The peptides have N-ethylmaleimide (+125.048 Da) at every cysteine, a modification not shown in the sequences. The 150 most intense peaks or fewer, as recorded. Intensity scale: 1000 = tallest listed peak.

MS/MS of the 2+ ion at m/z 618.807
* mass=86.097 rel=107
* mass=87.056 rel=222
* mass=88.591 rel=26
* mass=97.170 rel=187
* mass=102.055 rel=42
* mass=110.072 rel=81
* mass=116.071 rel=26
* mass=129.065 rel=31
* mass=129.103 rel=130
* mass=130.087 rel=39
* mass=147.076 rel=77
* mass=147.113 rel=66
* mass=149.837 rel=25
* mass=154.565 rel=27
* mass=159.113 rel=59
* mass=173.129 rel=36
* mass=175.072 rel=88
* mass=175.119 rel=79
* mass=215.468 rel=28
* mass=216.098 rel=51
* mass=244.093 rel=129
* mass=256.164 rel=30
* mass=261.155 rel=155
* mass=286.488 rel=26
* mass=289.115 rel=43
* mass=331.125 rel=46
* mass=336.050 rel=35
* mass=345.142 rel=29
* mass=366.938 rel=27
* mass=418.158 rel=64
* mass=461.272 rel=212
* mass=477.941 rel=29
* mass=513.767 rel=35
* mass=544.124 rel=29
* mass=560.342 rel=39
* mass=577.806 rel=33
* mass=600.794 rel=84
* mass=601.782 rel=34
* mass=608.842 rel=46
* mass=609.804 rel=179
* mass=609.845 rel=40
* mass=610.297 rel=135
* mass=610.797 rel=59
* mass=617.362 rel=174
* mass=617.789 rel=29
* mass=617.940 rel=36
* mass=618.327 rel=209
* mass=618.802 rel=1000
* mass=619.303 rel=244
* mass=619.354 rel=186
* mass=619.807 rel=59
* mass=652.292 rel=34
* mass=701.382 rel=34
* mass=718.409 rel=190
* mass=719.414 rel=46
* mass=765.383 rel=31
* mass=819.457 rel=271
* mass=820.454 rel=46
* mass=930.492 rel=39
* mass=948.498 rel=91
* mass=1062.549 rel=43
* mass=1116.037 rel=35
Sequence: SSNQ[+0.9840]TTGVSINK
Match confidence: 98%
Competing matches: nothing close
Modified residues: deamidation on Q4
Elemental formula: C49H85N15O22
Intensity explained: 46%
Bond coverage: 8 of 11
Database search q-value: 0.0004
Protein: Eukaryotic translation initiation factor 3 subunit A (eIF3a, Q9VN25)
Position in protein: 215-226
Species: Drosophila melanogaster
Order not shown by the fragments: T6-G7, S9-I10
Fragment assignments: y8 (819.457) | immonium N (87.056) | y4 (461.272) | y7 (718.409) | prec-H2O++ (609.804) | y2 (261.155) | prec-NH3++ (610.297) | y1-H2O (129.103) | internal-NQ[+0.9840] (244.093) | immonium L/I (86.097) | y9 (948.498) | b2 (175.072) | a2 (147.076) | y1 (147.113) | b4 (418.158) | prec-NH3++ iso1 (610.797) | internal-NQ[+0.9840]-CO (216.098) | y7 iso1 (719.414) | internal-SNQ[+0.9840] (331.125) | y8 iso1 (820.454) | b3 (289.115) | y10 (1062.549) | y5 (560.342) | y9-H2O (930.492) | y1-NH3 (130.087) | y7-NH3 (701.382) | internal-NQ[+0.9840]T (345.142)

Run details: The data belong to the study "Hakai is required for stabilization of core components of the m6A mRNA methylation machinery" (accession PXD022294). Species: Drosophila melanogaster. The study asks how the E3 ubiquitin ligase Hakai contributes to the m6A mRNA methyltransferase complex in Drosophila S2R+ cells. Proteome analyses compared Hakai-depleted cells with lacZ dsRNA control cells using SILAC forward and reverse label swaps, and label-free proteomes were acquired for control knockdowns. The sample: strain: S2R+; material: cells; genotype: control knockdown (lacZ dsRNA). Protease used: trypsin. Fragmentation: HCD; instrument: Q Exactive Plus.